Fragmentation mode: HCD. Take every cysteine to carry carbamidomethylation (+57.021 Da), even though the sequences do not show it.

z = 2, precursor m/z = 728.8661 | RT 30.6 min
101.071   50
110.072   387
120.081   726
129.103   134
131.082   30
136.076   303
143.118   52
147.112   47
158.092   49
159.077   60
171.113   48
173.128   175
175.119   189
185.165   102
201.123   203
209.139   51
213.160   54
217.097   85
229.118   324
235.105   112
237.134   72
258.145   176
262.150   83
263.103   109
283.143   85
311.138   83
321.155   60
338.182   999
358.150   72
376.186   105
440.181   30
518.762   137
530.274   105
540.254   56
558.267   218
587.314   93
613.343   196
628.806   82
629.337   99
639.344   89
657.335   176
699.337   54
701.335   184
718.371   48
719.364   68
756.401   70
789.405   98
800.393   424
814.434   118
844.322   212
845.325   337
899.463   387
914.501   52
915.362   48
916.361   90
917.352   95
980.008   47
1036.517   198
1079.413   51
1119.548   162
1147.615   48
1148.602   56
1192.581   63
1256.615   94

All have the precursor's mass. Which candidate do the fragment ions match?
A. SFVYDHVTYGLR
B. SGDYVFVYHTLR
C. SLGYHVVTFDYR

Answer: C
b and y ions matched: 2 for A, 1 for B and 14 for C.

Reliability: 99%
Assignments: 175.119 is y1 | 338.182 is y2 | 800.393 is y6 | 899.463 is y7 | 1036.517 is y8 | 518.762 is y8^2+ | 1256.615 is y10 | 628.806 is y10^2+ | 201.123 is b2 | 258.145 is b3 | 558.267 is b5 | 657.335 is b6 | 756.401 is b7 | 1119.548 is b10 | 158.092 is y1-NH3 | 321.155 is y2-NH3 | 540.254 is b5-H2O | 173.128 is a2 | 530.274 is a5 | 629.337 is a6 | 143.118 is int LG-CO | 171.113 is int LG | 209.139 is int HV-CO | 237.134 is int HV | 263.103 is int FD | 358.150 is int GYH | 110.072 is immonium H | 120.081 is immonium F | 136.076 is immonium Y